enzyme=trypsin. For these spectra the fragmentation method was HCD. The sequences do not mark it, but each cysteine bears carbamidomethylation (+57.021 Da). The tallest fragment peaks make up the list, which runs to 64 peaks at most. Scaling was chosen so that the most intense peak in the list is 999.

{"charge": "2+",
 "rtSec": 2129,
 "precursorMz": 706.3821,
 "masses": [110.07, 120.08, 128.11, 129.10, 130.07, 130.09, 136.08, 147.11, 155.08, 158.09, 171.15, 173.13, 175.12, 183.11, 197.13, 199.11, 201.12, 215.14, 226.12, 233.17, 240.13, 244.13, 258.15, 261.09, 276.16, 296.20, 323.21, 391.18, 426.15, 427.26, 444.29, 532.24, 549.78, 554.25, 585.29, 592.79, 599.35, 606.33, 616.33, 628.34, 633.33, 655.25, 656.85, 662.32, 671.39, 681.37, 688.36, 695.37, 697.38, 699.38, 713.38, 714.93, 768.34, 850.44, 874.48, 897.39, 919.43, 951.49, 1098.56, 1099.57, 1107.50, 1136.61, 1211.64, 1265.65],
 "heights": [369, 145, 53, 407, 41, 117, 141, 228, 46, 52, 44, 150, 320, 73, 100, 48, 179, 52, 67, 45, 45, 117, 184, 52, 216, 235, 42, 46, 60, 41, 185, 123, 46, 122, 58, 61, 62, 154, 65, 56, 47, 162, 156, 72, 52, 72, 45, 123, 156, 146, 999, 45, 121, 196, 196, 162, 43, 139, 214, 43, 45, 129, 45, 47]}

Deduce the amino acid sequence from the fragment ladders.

The precursor ion (m/z 706.3821, charge 2+) has a neutral mass of 1410.750 Da.

y series, reading in from the C-terminus, initial value water plus a proton (19.018):
y1 147.11: +128.09 = K
y2 276.16: +129.05 = E
y3 391.18: +115.02 = D
y5 616.33: +225.15 = a gap that may be K + P (this step gives no order)
y6 713.38: +97.05 = P
y7 850.44: +137.06 = H
y8 951.49: +101.05 = T
y9 1098.56: +147.07 = F
y10 1211.64: +113.08 = L/I
Between the last y ion and the whole peptide (MH+): 200.12 = a gap that may be L/I + S, or T + V (this step gives no order)

The b ladder begins at 1.007 (a proton) and is read from the N-terminus:
b2 201.12: +200.11 = a gap that may be L/I + S, or T + V (this step gives no order)
b 699.38: +498.26 = a gap, not read here
b 1136.61: +437.23 = a gap, not read here
b 1265.65: +129.04 = E
Spacing between the final b ion and MH+ minus water: 128.10 = K

These steps get as far as <200.11>LFTHP<225.15>DEK, leaving the gaps open. L is written for L/I.

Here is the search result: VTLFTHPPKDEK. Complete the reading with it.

200.11 = VT (calculated 200.116)
225.15 = PK (calculated 225.148)
Total: 1410.751 Da calculated, 1410.750 Da from the precursor.

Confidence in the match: near certain, 99%
Peak annotations: y6 at 713.38, y1-18 at 129.10, immonium H at 110.07, b3-18 at 296.20, y1 at 147.11, y2 at 276.16, y9 at 1098.56, y7 at 850.44, y2-18 at 258.15, b2 at 201.12, p-18(2+) at 697.38, y11(2+) at 656.85, y10(2+) at 606.33, a2 at 173.13, b6 at 699.38, immonium F at 120.08, y8 at 951.49, b10 at 1136.61, y6-18 at 695.37, y1-17 at 130.09, int(KD) at 244.13, int(TL-18) at 197.13, b2-18 at 183.11, b6-18 at 681.37, y5 at 616.33, int(TL) at 215.14, a6 at 671.39, b11(2+) at 633.33, b11 at 1265.65, y3 at 391.18, y9(2+) at 549.78, y10 at 1211.64, int(PPK) at 323.21